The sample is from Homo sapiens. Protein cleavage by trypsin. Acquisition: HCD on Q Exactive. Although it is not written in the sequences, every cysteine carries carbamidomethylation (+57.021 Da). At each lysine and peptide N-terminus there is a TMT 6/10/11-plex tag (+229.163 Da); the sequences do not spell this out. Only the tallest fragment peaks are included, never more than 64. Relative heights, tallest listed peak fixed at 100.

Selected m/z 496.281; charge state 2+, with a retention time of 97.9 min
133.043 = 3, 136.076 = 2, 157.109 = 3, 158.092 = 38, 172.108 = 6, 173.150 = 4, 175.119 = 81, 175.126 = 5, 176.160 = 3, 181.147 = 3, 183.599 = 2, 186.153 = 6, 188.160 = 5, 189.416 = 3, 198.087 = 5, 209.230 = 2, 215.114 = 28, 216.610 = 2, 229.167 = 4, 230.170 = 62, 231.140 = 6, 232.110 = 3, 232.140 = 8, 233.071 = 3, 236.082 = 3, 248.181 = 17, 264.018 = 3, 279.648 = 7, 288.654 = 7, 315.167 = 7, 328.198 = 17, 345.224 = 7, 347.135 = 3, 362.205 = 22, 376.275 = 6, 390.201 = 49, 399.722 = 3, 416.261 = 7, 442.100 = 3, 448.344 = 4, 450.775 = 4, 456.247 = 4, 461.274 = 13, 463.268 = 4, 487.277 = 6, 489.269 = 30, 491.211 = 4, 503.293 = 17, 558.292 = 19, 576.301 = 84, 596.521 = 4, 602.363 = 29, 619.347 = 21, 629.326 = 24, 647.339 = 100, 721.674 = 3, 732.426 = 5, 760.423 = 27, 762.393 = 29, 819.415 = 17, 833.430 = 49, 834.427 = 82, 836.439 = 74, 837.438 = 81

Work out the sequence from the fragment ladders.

From precursor m/z 496.281 and charge 2+, the neutral mass comes to 990.547 Da.

We read the y series from the C-terminus, starting from water plus a proton (19.018):
y1 175.119: +156.101 = R
y2 232.140: +57.021 = G
y3 345.224: +113.084 = L/I
y4 416.261: +71.037 = A
y5 503.293: +87.032 = S
y6 602.363: +99.070 = V
From the final y ion to the whole peptide (MH+): 389.19 = C(+57.02) with the terminal +229.16

Starting from a proton (1.007), the b series reads from the N-terminus:
b1 390.201: +389.194 = C(+57.02) with the terminal +229.16
b2 489.269: +99.068 = V
b3 576.301: +87.032 = S
b4 647.339: +71.038 = A
b5 760.423: +113.084 = L/I
From the last b ion to the whole peptide (MH+, less water): 213.12 = a gap that fits G + R, or N + V (order open)

Record: peptide CVSALGR, matched; mass 990.548 Da, calculated. The steps do not tell L from I, so the letters chosen there are not shown by the ladders.

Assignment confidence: firm
Fragment annotation:
133.043 → C(cam) immonium
157.109 → y1-H2O
158.092 → y1-NH3
175.119 → y1
215.114 → y2-NH3
230.170 → intact tag
232.140 → y2
328.198 → y3-NH3
345.224 → y3
362.205 → a1
390.201 → b1
416.261 → y4
461.274 → a2
487.277 → precursor-H2O 2+
489.269 → b2
503.293 → y5
558.292 → b3-H2O
576.301 → b3
602.363 → y6
619.347 → a4
629.326 → b4-H2O
647.339 → b4
732.426 → a5
760.423 → b5